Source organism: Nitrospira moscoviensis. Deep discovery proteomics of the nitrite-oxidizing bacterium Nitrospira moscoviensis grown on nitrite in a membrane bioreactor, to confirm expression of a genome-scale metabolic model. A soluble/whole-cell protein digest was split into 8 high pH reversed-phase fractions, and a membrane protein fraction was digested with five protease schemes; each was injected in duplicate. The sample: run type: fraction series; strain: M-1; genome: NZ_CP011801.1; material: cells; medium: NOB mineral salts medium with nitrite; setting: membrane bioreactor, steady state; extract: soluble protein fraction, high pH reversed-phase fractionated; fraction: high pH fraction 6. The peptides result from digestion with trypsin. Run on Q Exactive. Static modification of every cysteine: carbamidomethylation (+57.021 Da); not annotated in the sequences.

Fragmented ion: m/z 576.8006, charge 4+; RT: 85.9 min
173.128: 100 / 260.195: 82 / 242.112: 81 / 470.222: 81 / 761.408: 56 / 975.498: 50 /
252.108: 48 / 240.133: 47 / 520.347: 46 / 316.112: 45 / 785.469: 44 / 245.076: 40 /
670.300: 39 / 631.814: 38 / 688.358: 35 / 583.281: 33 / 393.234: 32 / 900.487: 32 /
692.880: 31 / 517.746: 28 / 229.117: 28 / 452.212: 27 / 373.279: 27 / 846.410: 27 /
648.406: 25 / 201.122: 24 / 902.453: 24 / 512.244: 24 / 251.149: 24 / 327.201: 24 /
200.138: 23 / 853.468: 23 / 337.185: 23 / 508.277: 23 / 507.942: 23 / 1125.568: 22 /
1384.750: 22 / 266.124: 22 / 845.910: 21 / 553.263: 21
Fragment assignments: SL-CO internal (173.128), y2+ (260.195), b3+ (242.112), b5+ (470.222), y12++ (761.408), y16++ (975.498), HN internal (252.108), y4+ (520.347), DEA internal (316.112), y6+ (785.469), DE internal (245.076), b7+ (670.300), y6++ (393.234), y7+ (900.487), y11++ (692.880), b10++ (517.746), LD internal (229.117), b5-H2O+ (452.212), y3+ (373.279), y5+ (648.406), SL internal (201.122), LH internal (251.149), y14++ (853.468), b4-H2O+ (337.185), y12+++ isotope (508.277), y12+++ (507.942), y11+ (1384.750), HQ internal (266.124)
Potential peptides:
* PGSLDEALHNLEKDHQFLLK 99%
Molecular formula: C103H162N28O32 | Precursor error: -7.7 ppm | Protein: Glutamine synthetase (glnA, A0A0K2G9R8) | Location: 411-430 | Observed mass: 2303.173 Da | Stretches of unproven order: P1-S3, L11-K13, L19-K20